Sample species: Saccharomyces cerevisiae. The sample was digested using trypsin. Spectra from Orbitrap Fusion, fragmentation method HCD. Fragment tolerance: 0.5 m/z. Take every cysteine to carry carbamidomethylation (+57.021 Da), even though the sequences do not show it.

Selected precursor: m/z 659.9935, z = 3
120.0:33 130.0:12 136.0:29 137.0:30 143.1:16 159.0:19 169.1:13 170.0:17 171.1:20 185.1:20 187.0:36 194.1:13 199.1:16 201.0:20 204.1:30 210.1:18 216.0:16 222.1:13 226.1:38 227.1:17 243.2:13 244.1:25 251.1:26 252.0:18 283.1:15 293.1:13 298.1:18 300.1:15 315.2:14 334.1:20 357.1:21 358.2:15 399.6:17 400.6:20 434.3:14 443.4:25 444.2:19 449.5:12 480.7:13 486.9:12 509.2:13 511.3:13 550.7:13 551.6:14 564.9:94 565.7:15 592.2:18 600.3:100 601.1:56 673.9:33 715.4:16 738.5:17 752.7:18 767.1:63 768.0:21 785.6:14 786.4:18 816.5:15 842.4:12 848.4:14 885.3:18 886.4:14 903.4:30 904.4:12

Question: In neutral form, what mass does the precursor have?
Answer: The expression (m/z − 1.00728) × 3 evaluates to 1976.959 Da.

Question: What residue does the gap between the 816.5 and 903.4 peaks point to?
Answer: The gap comes to 86.9. The residue that fits is serine (S), residue mass 87.0.

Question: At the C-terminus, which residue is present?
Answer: It is alanine (A).

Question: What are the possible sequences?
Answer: HLVHEVTSPQAFEGLENA
Est. probability: 99%
Alternatives: none

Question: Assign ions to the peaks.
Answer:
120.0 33 immonium F
130.0 12 n/a
136.0 29 n/a
137.0 30 n/a
143.1 16 n/a
159.0 19 n/a
169.1 13 n/a
170.0 17 n/a
171.1 20 n/a
185.1 20 n/a
187.0 36 y(2)-NH3
194.1 13 n/a
199.1 16 n/a
201.0 20 n/a
204.1 30 y(2)
210.1 18 n/a
216.0 16 n/a
222.1 13 n/a
226.1 38 n/a
227.1 17 n/a
243.2 13 n/a
244.1 25 b(4)^2
251.1 26 b(2)
252.0 18 n/a
283.1 15 n/a
293.1 13 n/a
298.1 18 n/a
300.1 15 n/a
315.2 14 n/a
334.1 20 n/a
357.1 21 n/a
358.2 15 n/a
399.6 17 n/a
400.6 20 n/a
434.3 14 n/a
443.4 25 n/a
444.2 19 n/a
449.5 12 n/a
480.7 13 n/a
486.9 12 n/a
509.2 13 n/a
511.3 13 n/a
550.7 13 n/a
551.6 14 n/a
564.9 94 b(10)^2
565.7 15 n/a
592.2 18 n/a
600.3 100 b(11)^2
601.1 56 n/a
673.9 33 b(12)^2
715.4 16 b(6)
738.5 17 b(13)^2
752.7 18 n/a
767.1 63 b(14)^2
768.0 21 n/a
785.6 14 n/a
786.4 18 n/a
816.5 15 b(7)
842.4 12 n/a
848.4 14 n/a
885.3 18 b(8)-H2O
886.4 14 n/a
903.4 30 b(8)
904.4 12 b(8) isotope

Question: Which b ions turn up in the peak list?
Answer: b2, b4, b6, b7, b8, b10, b11, b12, b13 and b14.

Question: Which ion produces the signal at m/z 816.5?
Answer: m/z 816.5 represents b(7), namely the first 7 residues (HLVHEVT), charge 1+.

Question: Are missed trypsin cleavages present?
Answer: Count: 0.

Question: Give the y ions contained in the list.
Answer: y2.